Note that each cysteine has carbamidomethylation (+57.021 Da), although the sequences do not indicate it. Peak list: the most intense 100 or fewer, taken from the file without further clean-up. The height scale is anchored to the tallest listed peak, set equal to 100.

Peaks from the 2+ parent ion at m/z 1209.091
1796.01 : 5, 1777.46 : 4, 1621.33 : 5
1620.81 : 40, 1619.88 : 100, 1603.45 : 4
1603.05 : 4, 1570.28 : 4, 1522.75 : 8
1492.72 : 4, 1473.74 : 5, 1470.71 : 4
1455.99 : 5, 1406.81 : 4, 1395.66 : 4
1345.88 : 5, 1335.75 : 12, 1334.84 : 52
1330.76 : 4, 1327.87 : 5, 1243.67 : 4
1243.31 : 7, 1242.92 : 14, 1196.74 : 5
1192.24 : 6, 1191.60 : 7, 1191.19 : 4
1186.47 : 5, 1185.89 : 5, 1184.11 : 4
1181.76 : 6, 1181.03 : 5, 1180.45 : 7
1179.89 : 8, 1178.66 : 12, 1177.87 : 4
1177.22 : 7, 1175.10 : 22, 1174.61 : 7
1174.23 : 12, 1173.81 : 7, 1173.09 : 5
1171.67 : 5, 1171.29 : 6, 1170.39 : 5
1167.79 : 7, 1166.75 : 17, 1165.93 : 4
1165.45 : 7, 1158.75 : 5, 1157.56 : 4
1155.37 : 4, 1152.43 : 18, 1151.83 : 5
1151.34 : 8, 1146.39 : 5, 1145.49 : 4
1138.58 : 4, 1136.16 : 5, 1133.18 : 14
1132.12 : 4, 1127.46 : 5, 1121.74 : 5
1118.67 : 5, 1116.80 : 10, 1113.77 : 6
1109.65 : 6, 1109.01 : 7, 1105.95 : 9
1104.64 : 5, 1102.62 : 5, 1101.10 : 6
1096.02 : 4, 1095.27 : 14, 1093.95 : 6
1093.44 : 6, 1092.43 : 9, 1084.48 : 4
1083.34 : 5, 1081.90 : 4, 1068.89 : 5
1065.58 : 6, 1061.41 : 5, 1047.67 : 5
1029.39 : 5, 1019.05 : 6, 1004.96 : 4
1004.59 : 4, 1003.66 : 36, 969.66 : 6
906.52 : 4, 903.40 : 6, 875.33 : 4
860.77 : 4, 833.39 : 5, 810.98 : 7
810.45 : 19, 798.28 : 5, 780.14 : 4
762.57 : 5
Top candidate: SFFDDSVPSTPAYPGNLFAEKK [0.99]
Chemical formula: C112H161N25O35
Calculated mass: 2416.1587 Da
Explained intensity: 37%
Bond coverage: 7 of 21
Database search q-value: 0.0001
Neutral mass: 2416.167 Da
Stretches of unproven order: S1-F2, F3-V7, P8-T10, P11-A12, G15-L17, F18-K22
Fragment assignments:
810.45 y(15)^2+
906.52 y(8)
1003.66 y(9)
1004.59 y(9) iso1
1065.58 b(10)-H2O
1092.43 y(20)^2+
1166.75 y(10)
1167.79 y(10) iso1
1334.84 y(12)
1335.75 y(12) iso1
1619.88 y(15)
1620.81 y(15) iso1
1796.01 b(17)

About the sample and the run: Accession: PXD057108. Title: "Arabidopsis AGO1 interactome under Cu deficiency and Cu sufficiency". The biological source of the sample is Arabidopsis thaliana. Sample conditions: strain: Col-0; material: seedlings; time: 12 days growth; extract: Strep-Tactin affinity purification of TST-AGO1 complexes. Digestion protease: trypsin. Instrument used: Orbitrap Fusion. Fragmentation used: CID. Fragment tolerance: 0.5 m/z.